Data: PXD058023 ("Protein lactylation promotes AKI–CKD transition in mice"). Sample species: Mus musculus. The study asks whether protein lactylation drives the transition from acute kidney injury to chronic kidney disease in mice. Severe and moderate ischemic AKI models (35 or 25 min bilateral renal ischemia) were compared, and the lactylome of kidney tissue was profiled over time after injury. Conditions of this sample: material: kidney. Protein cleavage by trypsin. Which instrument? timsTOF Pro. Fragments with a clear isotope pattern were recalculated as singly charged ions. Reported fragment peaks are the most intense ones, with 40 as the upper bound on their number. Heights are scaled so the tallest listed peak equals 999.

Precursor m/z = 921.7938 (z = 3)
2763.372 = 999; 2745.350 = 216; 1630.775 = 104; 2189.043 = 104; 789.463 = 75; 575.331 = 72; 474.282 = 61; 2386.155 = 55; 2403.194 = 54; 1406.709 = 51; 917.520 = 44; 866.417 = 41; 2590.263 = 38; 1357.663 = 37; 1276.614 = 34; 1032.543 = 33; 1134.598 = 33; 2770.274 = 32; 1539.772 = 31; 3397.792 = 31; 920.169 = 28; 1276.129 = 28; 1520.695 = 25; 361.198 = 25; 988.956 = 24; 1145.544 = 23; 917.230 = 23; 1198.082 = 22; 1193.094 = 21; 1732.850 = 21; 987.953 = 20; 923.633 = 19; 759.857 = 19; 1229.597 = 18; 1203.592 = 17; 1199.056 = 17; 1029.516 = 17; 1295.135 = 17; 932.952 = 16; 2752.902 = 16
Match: VIGVSSFHAMAEQC[+57.0215]ITDQK[+86.0368]TLWR
Chance of being right: 90%
Elemental formula: C121H191N33O37S2
Precursor error: +2.7 ppm
Intensity explained: 75%
Backbone bonds with an ion: 13 of 22
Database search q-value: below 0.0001
From protein: Quinone oxidoreductase-like protein 2 (Cryzl2, Q3UNZ8)
Residues: 109-131
Species: Mus musculus
Measured neutral mass: 2762.360 Da
Order not fixed by the main ion series: V1-I2, G3-V4, S5-M10, A11-E12, C14-I15
Annotated peaks:
mz,ion
361.198,y2+
474.282,y3+
575.331,y4+
789.463,y5+
866.417,b16++
917.520,y6+
987.953,b18++
1029.516,b10+
1032.543,y7+
1145.544,b20++
1193.094,b21-H2O++
1198.082,y19++
1229.597,b12+
1276.129,y21++
1295.135,b22++
1357.663,b13+
1406.709,y10+
1630.775,b15+
2189.043,b19+
2386.155,b21-NH3+
2403.194,b21+
2763.372,precursor+